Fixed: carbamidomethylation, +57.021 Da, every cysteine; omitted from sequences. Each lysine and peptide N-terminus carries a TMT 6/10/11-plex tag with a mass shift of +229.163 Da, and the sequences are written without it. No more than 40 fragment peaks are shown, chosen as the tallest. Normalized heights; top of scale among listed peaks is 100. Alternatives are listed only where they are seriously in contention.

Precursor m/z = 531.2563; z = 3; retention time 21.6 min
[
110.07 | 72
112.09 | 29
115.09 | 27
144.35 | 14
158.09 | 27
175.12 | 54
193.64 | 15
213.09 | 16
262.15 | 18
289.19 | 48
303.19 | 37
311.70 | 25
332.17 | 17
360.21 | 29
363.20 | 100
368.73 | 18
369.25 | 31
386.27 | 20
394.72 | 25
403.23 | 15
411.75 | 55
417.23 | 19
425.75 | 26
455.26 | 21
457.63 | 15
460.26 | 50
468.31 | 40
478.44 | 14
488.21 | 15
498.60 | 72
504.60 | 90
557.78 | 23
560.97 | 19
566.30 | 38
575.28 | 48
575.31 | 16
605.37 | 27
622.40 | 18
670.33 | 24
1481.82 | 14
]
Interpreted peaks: 175.12 y1 +R; 262.15 y2 +S; 363.20 y3 +T; 575.28 y5 +PD; 386.27 b1 +R; 193.64 b1 2+; 622.40 b3 +VH; 311.70 b3 2+; 368.73 b4 2+ +N; 425.75 b5 2+ +N; 158.09 y1-NH3; 468.31 b2-NH3; 605.37 b3-NH3; 303.19 b3-NH3 2+; 360.21 b4-NH3 2+; 417.23 b5-NH3 2+; 460.26 b6-H3PO4 2+; 566.30 b8-H3PO4 2+; 498.60 precursor-H3PO4 3+; 213.09 internal PD; 110.07 H immonium; 112.09 R-NH3 immonium
Putative IDs:
- RVHNNS[+79.9663]PDTSR | 0.99
Molecular formula: C58[13C]4H104N22[15N]O24P
Calculated monoisotopic mass: 1590.7467 Da
Share of listed intensity explained: 62%
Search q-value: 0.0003
Protein: BUD13 homolog (BUD13, Q9BRD0)
Location: 243-253
Neutral mass: 1590.747 Da
Residues the ladder does not order: V2-H3, P7-D8

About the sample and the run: This sample is of Homo sapiens origin. Conditions of this sample: strain: HuCCT1; material: biliary tract cancer cells; extract: IMAC phosphopeptide enrichment. The digest was prepared with trypsin. Acquisition was done on Q Exactive.